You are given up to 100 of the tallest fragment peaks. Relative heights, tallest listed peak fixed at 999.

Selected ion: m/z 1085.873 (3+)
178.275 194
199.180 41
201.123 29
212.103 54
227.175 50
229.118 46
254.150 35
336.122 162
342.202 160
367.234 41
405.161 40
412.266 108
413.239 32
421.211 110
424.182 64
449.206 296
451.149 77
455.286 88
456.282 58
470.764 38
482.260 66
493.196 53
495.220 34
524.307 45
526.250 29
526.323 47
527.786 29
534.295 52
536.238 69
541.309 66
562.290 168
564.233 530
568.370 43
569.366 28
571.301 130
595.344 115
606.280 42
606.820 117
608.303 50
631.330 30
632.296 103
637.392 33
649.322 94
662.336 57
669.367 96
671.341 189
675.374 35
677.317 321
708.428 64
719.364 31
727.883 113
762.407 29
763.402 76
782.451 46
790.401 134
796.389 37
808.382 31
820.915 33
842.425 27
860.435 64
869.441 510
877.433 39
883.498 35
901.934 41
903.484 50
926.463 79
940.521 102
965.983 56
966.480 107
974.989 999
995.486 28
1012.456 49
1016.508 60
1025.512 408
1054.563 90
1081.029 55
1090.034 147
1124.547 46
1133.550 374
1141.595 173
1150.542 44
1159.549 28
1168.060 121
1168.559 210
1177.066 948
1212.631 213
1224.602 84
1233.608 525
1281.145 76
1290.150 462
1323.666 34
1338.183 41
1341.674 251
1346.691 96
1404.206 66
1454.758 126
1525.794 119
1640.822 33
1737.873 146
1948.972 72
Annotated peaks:
m/z 199.180: IL-CO internal
m/z 201.123: LS internal
m/z 212.103: PN internal
m/z 227.175: IL internal
m/z 229.118: LD internal
m/z 336.122: b3
m/z 342.202: ILD internal
m/z 405.161: SSET internal
m/z 412.266: y3
m/z 421.211: a4
m/z 424.182: PNPD internal
m/z 449.206: b4
m/z 455.286: ILDI internal
m/z 470.764: y8++
m/z 493.196: C(triox)ILD internal
m/z 495.220: PNPDA internal
m/z 526.250: PDAIE internal
m/z 527.786: y9++
m/z 536.238: a5
m/z 541.309: y4
m/z 562.290: y10-H2O++
m/z 564.233: b5
m/z 571.301: y10++
m/z 606.820: y11++
m/z 608.303: PNPDAI internal
m/z 649.322: a6
m/z 662.336: y12-H2O++
m/z 669.367: y5
m/z 671.341: y12++
m/z 677.317: b6
m/z 719.364: y13-NH3++
m/z 727.883: y13++
m/z 762.407: a7
m/z 763.402: y14++
m/z 782.451: y6
m/z 790.401: b7
m/z 820.915: y15++
m/z 860.435: y16-H2O++
m/z 869.441: y16++
m/z 883.498: y7
m/z 903.484: b8
m/z 926.463: y17++
m/z 940.521: y8
m/z 965.983: y18-H2O++
m/z 966.480: y18-NH3++
m/z 974.989: y18++
m/z 1016.508: y19-H2O++
m/z 1025.512: y19++
m/z 1054.563: y9
m/z 1081.029: y20-H2O++
m/z 1090.034: y20++
m/z 1133.550: y21++
m/z 1141.595: y10
m/z 1168.060: y22-H2O++
m/z 1168.559: y22-NH3++
m/z 1177.066: y22++
m/z 1212.631: y11
m/z 1224.602: y23-H2O++
m/z 1233.608: y23++
m/z 1281.145: y24-H2O++
m/z 1290.150: y24++
m/z 1323.666: y12-H2O
m/z 1338.183: y25-NH3++
m/z 1341.674: y12
m/z 1346.691: y25++
m/z 1404.206: y26++
m/z 1454.758: y13
m/z 1525.794: y14
m/z 1640.822: y15
m/z 1737.873: y16
m/z 1948.972: y18
Proposed sequence: AC(triox)ILDILLSSETPNPDAIEASNGTIQEHKK, fairly confident
Calculated monoisotopic mass: 3254.5977 Da
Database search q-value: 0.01
Neutral mass: 3254.597 Da
Residues the ladder does not order: A1-I3, H28-K30

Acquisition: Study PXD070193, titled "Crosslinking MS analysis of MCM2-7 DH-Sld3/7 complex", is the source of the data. The biological material was derived from Saccharomyces cerevisiae. The sample: run type: fraction series; material: purified MCM2-7 double hexamer-Sld3/Sld7 protein complex; treatment: BS3 crosslinking; dose: 5 mM BS3; extract: tryptic peptides, size exclusion enriched crosslinked peptides; fraction: SEC fraction 7. Digest: trypsin. Spectrometer: Orbitrap Fusion Lumos.